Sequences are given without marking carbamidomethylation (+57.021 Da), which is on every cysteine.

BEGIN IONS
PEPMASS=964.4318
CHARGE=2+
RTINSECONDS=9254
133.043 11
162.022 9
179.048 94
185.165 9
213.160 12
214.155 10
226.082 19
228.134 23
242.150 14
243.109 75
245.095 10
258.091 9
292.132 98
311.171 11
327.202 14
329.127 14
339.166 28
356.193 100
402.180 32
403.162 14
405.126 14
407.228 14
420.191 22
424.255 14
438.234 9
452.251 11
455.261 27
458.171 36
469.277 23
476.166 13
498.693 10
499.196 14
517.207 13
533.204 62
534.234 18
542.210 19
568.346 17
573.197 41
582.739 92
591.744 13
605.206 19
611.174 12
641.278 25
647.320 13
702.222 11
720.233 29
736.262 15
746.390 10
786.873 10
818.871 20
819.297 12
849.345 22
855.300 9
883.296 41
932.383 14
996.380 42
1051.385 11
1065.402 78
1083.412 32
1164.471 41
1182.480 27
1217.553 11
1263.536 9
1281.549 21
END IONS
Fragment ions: 179.048 y1 +C, 292.132 y2 +L, 420.191 y3 +Q, 534.234 y4 +N, 647.320 y5 +L, 746.390 y6 +V, 245.095 b2 +M[Oxidation]P, 405.126 b3 +C, 476.166 b4 +A, 605.206 b5 +E, 720.233 b6 +D, 883.296 b7 +Y, 996.380 b8 +L, 1083.412 b9 +S, 1182.480 b10 +V, 1281.549 b11 +V, 402.180 y3-H2O, 403.162 y3-NH3, 517.207 y4-NH3, 702.222 b6-H2O, 819.297 b7-CH4SO, 932.383 b8-CH4SO, 1065.402 b9-H2O, 1164.471 b10-H2O, 1217.553 b11-CH4SO, 1263.536 b11-H2O, 855.300 a7, 185.165 int. VL-CO, 213.160 int. VL, 214.155 int. QL-CO, 228.134 int. LN, 242.150 int. QL, 243.109 int. NQ, 258.091 int. PC, 327.202 int. VLN, 329.127 int. PCA, 356.193 int. LNQ, 455.261 int. VLNQ, 458.171 int. PCAE, 469.277 int. LNQL, 573.197 int. PCAED, 736.262 int. PCAEDY, 133.043 immonium C(cam)
Possible peptides:
#1 M[Oxidation]PCAEDYLSVVLNQLC: 0.90
#2 MP[Oxidation]CAEDYLSVVLNQLC: 0.10
These differ only in where the modification sits.
Elemental formula: C81H130N20O28S3; Monoisotopic mass: 1926.8526 Da; Matched intensity: 73%; Backbone bonds with an ion: 14 of 15; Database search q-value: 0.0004; Taxon: Homo sapiens; Precursor neutral mass: 1926.849 Da; Stretches of unproven order: M1-P2

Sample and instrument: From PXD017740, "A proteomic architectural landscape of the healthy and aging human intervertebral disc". Sample origin: Homo sapiens. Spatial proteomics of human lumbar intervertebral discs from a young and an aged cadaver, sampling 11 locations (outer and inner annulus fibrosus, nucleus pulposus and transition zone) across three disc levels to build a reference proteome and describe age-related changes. Recorded for this sample: material: intervertebral disc; extract: 4M guanidine hydrochloride extract, tryptic peptides; fraction: high pH reversed-phase fraction 2. For digestion, trypsin was used. Tandem mass spectra were obtained on Orbitrap Fusion Lumos by means of HCD fragmentation.